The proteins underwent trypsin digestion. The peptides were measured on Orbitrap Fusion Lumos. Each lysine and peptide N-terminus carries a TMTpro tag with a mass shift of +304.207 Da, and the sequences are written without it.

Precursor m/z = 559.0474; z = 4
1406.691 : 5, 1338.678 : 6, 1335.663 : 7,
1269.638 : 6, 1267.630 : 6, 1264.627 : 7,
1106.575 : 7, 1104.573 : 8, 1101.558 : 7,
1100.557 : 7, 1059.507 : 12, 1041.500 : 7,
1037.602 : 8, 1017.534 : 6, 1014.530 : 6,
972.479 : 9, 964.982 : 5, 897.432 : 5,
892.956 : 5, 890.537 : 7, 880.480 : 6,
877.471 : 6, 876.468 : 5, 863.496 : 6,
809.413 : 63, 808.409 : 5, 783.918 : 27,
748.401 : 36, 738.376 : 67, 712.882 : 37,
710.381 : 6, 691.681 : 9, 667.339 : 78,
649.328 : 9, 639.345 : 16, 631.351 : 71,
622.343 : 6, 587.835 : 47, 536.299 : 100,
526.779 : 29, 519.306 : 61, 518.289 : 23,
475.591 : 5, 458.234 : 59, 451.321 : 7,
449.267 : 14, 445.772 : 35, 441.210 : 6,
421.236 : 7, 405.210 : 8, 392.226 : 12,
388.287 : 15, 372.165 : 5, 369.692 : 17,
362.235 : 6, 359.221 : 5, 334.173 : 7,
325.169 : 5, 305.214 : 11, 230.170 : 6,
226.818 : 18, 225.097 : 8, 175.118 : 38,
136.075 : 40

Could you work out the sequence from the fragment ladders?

The precursor's neutral mass is 2232.160 Da, given m/z 559.0474 and charge 4+.

y ions in order from the C-terminus, measured from water plus a proton (19.018):
y1 175.118: +156.100 = R
y? 458.234: +283.116 = a gap (could be P + W, in either order)
y? 890.537: +432.303 = K(+304.21)
y? 1037.602: +147.065 = F
Subtract the last y ion from the whole peptide (MH+): 1195.57 = a gap, not read here

Reading from the N-terminal end, the b series starts at a proton (1.007):
b1 362.235: +361.228 = G with the terminal +304.21
b2 449.267: +87.032 = S
b3 536.299: +87.032 = S
b4 667.339: +131.040 = M
b5 738.376: +71.037 = A
b6 809.413: +71.037 = A
b7 972.479: +163.066 = Y
b8 1059.507: +87.028 = S

Given the precursor mass, the b ion at 1059.507 and the y ion at 1037.602 break bonds that are 137.07 apart: H

That gives GSSMAAYSHFK<gap 283.116>R; these steps do not settle the rest.

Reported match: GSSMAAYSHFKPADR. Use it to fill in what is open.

283.116 Da is PAD, whose residues add up to 283.117.
The whole peptide comes to 2232.161 Da, against 2232.160 measured.

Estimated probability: 99%
Peak assignments:
ion	m/z
b3+	536.299
b4+	667.339
y8++	631.351
b5+	738.376
b6+	809.413
y6++	519.306
y4+	458.234
y7++	587.835
imm. Y	136.075
y1+	175.118
y9++	712.882
y10++	748.401
y5++	445.772
y11++	783.918
b3-H2O+	518.289
a4+	639.345
b2+	449.267
y7+++	392.226
b8+	1059.507
intact tag	305.214
b7+	972.479
b4-H2O+	649.328
int. SH	225.097
y6+	1037.602
y8+++	421.236
b8-H2O+	1041.500
y5+	890.537
y4-NH3+	441.210
y8-H2O++	622.343
b1+	362.235
a5+	710.381
y9+++	475.591
int. SHF	372.165
y13++	892.956